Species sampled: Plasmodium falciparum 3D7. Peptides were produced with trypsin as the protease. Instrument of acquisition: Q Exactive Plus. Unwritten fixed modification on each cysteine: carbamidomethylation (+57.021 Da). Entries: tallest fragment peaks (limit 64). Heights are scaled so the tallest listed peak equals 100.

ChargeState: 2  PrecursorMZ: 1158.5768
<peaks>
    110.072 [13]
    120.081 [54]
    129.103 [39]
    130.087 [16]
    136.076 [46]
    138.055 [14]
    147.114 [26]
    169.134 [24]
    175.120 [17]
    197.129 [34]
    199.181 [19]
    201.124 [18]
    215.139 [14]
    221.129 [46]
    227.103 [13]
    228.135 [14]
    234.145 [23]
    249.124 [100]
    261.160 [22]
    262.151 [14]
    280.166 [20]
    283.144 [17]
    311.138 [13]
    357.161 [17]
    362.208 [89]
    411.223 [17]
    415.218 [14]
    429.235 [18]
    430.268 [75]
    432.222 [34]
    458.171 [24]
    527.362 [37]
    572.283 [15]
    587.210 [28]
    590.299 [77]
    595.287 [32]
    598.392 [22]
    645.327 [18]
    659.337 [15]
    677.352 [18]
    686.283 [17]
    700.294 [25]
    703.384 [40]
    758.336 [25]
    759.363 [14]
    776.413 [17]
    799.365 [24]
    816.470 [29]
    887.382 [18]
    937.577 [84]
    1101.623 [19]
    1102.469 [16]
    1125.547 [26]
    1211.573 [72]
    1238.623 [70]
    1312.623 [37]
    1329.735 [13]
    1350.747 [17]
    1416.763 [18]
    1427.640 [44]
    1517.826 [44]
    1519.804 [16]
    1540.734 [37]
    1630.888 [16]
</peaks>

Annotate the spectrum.
m/z 120.08: imm. F
m/z 129.10: y1-H2O
m/z 130.09: y1-NH3
m/z 136.08: imm. Y
m/z 147.11: y1
m/z 221.13: a2
m/z 249.12: b2
m/z 261.16: y2
m/z 362.21: b3
m/z 415.22: int LSDV
m/z 429.24: int LLSD
m/z 432.22: y4
m/z 595.29: y5
m/z 659.34: b6-H2O
m/z 677.35: b6
m/z 776.41: b7
m/z 887.38: y7
m/z 1211.57: y10
m/z 1312.62: y11
m/z 1427.64: y12
m/z 1540.73: y13

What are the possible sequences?
TFLLSDVLDTPNIEYYGNNK (0.99)

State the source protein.
Female gametocyte surface protein P47 (PFS47, Q8IDN0), residues 359 to 378.

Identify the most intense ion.
m/z 249.124 is labelled b2, which refers to the first 2 residues (TF), charge 1+.

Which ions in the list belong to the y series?
y1, y2, y4, y5, y7, y10, y11, y12 and y13.